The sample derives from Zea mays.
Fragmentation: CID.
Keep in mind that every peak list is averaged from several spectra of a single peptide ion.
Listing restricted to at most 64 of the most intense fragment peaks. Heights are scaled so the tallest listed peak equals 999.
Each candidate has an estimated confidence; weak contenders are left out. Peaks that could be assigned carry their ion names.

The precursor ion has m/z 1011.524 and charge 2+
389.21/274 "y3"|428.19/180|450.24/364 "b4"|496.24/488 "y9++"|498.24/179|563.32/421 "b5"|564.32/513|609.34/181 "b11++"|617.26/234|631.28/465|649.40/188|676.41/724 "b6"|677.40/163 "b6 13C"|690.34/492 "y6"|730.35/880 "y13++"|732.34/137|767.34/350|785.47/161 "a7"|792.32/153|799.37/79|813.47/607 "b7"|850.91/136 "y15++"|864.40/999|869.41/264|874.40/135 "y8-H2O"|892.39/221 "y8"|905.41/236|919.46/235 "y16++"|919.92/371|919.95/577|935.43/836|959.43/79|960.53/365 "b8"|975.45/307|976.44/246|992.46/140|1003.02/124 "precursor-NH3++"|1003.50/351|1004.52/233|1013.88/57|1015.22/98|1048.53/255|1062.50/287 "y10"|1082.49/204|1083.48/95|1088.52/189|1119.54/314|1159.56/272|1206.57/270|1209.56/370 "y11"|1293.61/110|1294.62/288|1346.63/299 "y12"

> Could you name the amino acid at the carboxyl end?
That is arginine (R).

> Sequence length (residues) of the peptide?
It contains 18 residues.

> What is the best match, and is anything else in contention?
  AIHQLLHFAVSDVSDDVR [very high]

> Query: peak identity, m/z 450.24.
The peak at m/z 450.24 is b4: the first 4 residues (AIHQ), charge 1+.